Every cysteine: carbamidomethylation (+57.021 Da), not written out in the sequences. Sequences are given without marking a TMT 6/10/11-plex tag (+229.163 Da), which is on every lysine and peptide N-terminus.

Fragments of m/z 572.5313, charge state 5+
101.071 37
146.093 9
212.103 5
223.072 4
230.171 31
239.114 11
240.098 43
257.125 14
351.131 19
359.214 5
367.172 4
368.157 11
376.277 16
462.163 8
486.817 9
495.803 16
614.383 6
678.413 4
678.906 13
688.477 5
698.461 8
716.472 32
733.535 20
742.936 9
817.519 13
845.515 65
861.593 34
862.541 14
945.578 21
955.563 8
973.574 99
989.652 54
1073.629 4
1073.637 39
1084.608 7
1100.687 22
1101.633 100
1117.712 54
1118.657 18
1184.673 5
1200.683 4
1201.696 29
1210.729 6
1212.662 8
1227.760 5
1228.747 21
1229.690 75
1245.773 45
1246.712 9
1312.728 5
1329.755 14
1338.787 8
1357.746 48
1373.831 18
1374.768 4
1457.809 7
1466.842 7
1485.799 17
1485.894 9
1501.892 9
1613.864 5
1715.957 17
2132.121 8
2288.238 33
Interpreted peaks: {"Imm-Q": 101.071, "cleaved tag": 230.171, "internal QQ": 257.125, "b1": 359.214, "y1": 376.277, "y4-NH3^2": 486.817, "internal QQK": 614.383, "y7-NH3^2": 678.906, "a2": 688.477, "b2-H2O": 698.461, "b2": 716.472, "y2": 733.535, "y8-NH3^2": 742.936, "a3": 817.519, "b3": 845.515, "y3": 861.593, "a4": 945.578, "b4-H2O": 955.563, "b4": 973.574, "y4": 989.652, "a5": 1073.637, "b5-NH3": 1084.608, "y5-NH3": 1100.687, "b5": 1101.633, "y5": 1117.712, "a6": 1201.696, "b6-NH3": 1212.662, "y6-NH3": 1228.747, "b6": 1229.690, "y6": 1245.773, "a7": 1329.755, "b7": 1357.746, "y7": 1373.831, "a8": 1457.809, "b8": 1485.799, "y8": 1501.892, "b9": 1613.864}
Candidate peptides:
1) EKEQQQQQQQQQQKK (very high)
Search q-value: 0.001 | Protein match: ATP-binding cassette sub-family F member 1 (ABCF1, Q8NE71) | Position in protein: 61-75 | Species: Homo sapiens

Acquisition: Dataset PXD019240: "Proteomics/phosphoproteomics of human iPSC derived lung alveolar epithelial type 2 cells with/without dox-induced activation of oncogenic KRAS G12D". In terms of species, the sample is from Homo sapiens. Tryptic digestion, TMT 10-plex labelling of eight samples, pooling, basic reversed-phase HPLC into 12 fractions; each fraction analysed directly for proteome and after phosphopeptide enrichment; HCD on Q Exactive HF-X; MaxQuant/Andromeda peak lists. Recorded for this sample: strain: iPSC line with NKX2-1 GFP and SFTPC tdTomato reporters; material: iPSC-derived alveolar epithelial type 2 cells; genotype: doxycycline-inducible KRAS G12D in AAVS1; extract: whole proteome; tmt mix: doxycycline vs vehicle. Digested with trypsin. Measured on Q Exactive HF-X. Fragment m/z values are singly charged equivalents where a charge could be assigned, and as recorded otherwise.